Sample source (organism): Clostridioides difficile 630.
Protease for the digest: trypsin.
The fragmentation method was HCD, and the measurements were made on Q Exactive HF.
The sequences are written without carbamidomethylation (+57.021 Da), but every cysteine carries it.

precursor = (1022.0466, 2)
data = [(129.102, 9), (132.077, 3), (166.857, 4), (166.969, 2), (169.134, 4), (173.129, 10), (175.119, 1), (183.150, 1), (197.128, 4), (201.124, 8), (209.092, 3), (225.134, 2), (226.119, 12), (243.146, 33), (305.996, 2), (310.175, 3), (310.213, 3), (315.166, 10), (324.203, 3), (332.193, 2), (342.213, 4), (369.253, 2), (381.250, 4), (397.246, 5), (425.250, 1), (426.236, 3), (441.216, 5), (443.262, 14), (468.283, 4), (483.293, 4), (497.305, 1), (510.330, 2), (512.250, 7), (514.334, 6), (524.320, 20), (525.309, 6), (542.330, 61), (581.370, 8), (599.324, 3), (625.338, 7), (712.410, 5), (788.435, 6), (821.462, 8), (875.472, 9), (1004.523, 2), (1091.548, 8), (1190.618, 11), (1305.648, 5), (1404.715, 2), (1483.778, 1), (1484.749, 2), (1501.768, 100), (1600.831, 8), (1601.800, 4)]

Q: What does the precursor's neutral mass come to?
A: 2042.079 Da, found by subtracting 1.00728 from the m/z and multiplying the difference by 2.

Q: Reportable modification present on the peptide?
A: The answer is no.

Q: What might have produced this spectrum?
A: SINKVPVDVSESPGFVVNR
Probability correct: 0.99

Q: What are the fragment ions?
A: internal VP-CO (169.134); a2 (173.129); y1 (175.119); internal VP (197.128); b2 (201.124); internal NK (243.146); b3 (315.166); internal NKV (342.213); b4-H2O (425.250); b4-NH3 (426.236); b4 (443.262); a5 (514.334); b5-H2O (524.320); b5-NH3 (525.309); b5 (542.330); y7 (788.435); y8 (875.472); y9 (1004.523); y10 (1091.548); y11 (1190.618); y12 (1305.648); y13 (1404.715); y14-NH3 (1484.749); y14 (1501.768); y15 (1600.831)

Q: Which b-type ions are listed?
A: b2, b3, b4 and b5.

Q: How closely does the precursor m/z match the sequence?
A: Theory gives m/z 1022.0471; the error is then -0.5 ppm.